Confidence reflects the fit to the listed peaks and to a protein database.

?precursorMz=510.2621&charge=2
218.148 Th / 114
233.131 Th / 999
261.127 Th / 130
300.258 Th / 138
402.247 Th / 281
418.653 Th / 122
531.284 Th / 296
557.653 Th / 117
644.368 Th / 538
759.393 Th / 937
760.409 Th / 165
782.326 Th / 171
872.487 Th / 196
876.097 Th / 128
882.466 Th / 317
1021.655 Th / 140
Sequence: M[Oxidation]IDLEQVR (almost certain)
Elemental formula: C42H74N12O15S
Error: -2.0 ppm
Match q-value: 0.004
Source protein: Aspartyl/glutamyl-tRNA(Asn/Gln) amidotransferase subunit C (gatC, B1XNN1)
Location: 1-8
Measured neutral mass: 1018.510 Da
Residues whose order the peaks leave open: Q6-R8
Explained peaks: 233.13 -> a2 | 261.13 -> b2 | 402.25 -> y3 | 531.28 -> y4 | 644.37 -> y5 | 759.39 -> y6 | 872.49 -> y7

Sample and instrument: The study's record names Synechococcus sp. and Picosynechococcus sp. PCC 7002. Sample conditions: strain: PCC 7002; material: cells; medium: A+ medium, 37 °C, continuous light; treatment: biotin-phenol 2.5 mM 30 min then H2O2 10 mM 1 min (APEX2 labelling); extract: streptavidin enrichment of biotinylated proteins, on-bead trypsin digest. The peptides come from proteins digested with trypsin. Instrument of acquisition: Q Exactive HF-X. Fragment m/z values are singly charged equivalents where a charge could be assigned, and as recorded otherwise.